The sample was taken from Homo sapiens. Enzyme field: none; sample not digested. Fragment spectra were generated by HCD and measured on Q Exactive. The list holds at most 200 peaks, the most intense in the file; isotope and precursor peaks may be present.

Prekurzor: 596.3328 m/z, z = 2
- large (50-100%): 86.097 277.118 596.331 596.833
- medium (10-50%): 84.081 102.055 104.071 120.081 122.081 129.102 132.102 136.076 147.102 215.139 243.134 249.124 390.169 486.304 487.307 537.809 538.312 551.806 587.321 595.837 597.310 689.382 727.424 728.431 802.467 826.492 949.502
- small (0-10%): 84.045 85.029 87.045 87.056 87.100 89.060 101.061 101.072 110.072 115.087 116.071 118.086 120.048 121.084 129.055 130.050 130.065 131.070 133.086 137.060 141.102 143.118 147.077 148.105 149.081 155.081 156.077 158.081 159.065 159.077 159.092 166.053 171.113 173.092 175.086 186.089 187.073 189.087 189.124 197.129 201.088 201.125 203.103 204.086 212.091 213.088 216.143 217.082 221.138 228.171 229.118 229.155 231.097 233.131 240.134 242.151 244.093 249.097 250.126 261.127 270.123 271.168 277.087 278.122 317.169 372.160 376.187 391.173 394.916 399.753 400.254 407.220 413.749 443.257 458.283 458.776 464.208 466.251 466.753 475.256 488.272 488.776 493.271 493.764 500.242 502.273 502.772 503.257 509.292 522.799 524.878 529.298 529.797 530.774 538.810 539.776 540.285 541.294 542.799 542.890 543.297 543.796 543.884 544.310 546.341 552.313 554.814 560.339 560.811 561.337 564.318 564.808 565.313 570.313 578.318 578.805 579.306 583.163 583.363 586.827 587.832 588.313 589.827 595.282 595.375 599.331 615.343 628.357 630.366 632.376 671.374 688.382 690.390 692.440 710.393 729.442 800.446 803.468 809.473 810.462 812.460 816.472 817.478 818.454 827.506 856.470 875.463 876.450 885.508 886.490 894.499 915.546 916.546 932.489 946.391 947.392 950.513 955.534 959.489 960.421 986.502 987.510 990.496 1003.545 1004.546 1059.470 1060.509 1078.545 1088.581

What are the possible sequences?
FEVKKWNAVA
Confidence in the match: firm

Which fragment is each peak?
parent^2+ at 596.331 | b2 at 277.118 | parent^2+ isotope at 596.833 | immonium F at 120.081 | a2 at 249.124 | immonium K-17 at 84.081 | b9^2+ at 551.806 | parent-18^2+ at 587.321 | immonium E at 102.055 | y8 at 915.546 | y2 at 189.124 | y8^2+ at 458.283 | y7 at 816.472 | immonium E-18 at 84.045 | b8^2+ at 502.273 | b8-17^2+ at 493.764 | y8 isotope at 916.546 | b8 at 1003.545 | y6 at 688.382 | b9-17^2+ at 543.297 | b2 isotope at 278.122 | b3 at 376.187 | b8 isotope at 1004.546 | a2 isotope at 250.126 | y2-18 at 171.113 | b7 at 932.489 | immonium W at 159.092 | b8-17 at 986.502 | immonium F isotope at 121.084 | b5-17 at 615.343 | b9-17^2+ isotope at 543.796 | b9-18^2+ at 542.799 | b8^2+ isotope at 502.772 | b8-18^2+ at 493.271 | b5 at 632.376 | y9^2+ at 522.799 | b6 at 818.454 | b8-17 isotope at 987.510 | y7 isotope at 817.478 | y3-18 at 242.151 | b6-18 at 800.446 | immonium N at 87.056

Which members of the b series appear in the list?
b2, b3, b5, b6, b7, b8 and b9.

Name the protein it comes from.
E3 ubiquitin-protein ligase RBX1 (RBX1, P62877), residues 22 to 31.

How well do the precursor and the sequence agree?
Compared with the calculated m/z (596.3297), the error amounts to +5.2 ppm.

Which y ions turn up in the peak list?
y2, y6, y7, y8 and y9.